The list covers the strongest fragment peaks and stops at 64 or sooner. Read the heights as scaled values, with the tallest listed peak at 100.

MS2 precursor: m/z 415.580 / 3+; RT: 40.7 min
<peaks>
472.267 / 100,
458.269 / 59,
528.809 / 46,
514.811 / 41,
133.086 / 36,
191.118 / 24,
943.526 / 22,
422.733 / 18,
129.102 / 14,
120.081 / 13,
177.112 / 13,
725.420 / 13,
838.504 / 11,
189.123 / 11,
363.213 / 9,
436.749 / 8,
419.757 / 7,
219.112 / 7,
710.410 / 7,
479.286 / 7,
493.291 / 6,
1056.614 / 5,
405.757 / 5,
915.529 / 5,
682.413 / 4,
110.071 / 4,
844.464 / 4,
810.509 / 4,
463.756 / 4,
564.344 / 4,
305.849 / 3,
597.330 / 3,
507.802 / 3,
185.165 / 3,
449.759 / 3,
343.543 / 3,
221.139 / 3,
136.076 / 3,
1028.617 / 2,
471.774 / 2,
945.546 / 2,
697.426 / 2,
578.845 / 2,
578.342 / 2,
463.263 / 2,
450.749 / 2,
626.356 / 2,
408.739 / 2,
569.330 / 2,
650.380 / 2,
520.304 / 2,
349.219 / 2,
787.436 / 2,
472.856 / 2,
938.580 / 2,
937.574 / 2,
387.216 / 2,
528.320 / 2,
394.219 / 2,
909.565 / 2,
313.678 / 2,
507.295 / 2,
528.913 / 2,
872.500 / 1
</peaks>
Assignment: AFKFRHGVIVA
How sure: 99%
Modified residues: none
Molecular formula: C60H93N17O12
Intensity explained: 48%
Backbone bonds with an ion: 7 of 10
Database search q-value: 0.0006
From protein: Proteasome subunit beta type-5 (PSMB5, P28074)
Order not fixed by the main ion series: A1-F2, K3-R5
Explained peaks:
- H immonium, 110.07
- F immonium, 120.08
- y2, 189.12
- a2, 191.12
- b2, 219.11
- b6²⁺, 394.22
- b7²⁺, 422.73
- b8-H2O²⁺, 463.26
- b8-NH3²⁺, 463.76
- b8²⁺, 472.27
- b9²⁺, 528.81
- internal KFRH, 569.33
- b10²⁺, 578.34
- b10²⁺ isotope, 578.85
- b5, 650.38
- b6, 787.44
- b7, 844.46
- a8, 915.53
- b8, 943.53
- a9, 1028.62
- b9, 1056.61

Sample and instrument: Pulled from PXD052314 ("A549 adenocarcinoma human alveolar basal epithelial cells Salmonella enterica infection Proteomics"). Species listed for the study: Escherichia coli and Homo sapiens. Conditions of this sample: strain: A549; material: cells. The experiment did not involve protease digestion of the sample. The fragmentation method was HCD, and the measurements were made on Orbitrap Exploris 480.